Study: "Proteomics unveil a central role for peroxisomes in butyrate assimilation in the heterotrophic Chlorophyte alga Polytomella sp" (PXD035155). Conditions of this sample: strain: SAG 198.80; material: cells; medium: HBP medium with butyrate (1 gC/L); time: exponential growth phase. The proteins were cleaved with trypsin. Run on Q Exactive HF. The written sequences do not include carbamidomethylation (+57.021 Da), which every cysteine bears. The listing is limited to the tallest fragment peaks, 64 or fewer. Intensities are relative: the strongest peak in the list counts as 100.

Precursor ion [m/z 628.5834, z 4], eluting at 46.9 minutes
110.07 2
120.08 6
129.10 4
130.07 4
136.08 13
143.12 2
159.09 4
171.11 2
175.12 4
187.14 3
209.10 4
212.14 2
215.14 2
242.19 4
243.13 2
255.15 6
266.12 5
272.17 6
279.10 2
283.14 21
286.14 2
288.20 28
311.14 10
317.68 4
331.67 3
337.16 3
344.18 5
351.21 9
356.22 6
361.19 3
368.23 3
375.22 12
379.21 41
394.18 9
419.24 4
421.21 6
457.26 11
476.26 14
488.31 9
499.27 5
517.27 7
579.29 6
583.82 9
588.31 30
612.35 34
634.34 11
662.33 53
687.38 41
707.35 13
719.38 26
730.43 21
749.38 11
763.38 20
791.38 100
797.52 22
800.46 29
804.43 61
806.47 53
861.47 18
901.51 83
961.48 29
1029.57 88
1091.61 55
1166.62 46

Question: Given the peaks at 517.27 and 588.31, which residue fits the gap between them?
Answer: It works out to 71.04, which fits alanine (A) (residue mass 71.04).

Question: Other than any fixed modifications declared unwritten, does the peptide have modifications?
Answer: No, none.

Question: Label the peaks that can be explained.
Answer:
791.38 → b7
1029.57 → y9
901.51 → y8
804.43 → y15++
662.33 → b6
1166.62 → y10
379.21 → b4
687.38 → y6
588.31 → y5
800.46 → y7
961.48 → b9
288.20 → y2
719.38 → y13++
763.38 → a7
476.26 → b5
583.82 → y10++
351.21 → a4
517.27 → y4
266.12 → b3
159.09 → immonium W
175.12 → y1
209.10 → b2
187.14 → int TL-CO
331.67 → b6++
337.16 → int AHQ
215.14 → int TL
171.11 → int GL
243.13 → int EL
110.07 → immonium H
143.12 → int GL-CO
286.14 → y5-NH3++

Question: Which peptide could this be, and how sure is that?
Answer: HAGLPWELGLAEAHQTLVANDLR
Confidence in the match: high

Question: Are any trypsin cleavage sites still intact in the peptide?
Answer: Missed cleavages: none.

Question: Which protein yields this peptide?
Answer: Glutamine amidotransferase type-2 domain-containing protein (PPAR00522_LOCUS19650, A0A7S0VRE8, Polytomella parva), residues 1177 to 1199 (other genes whose proteins hold it: 2).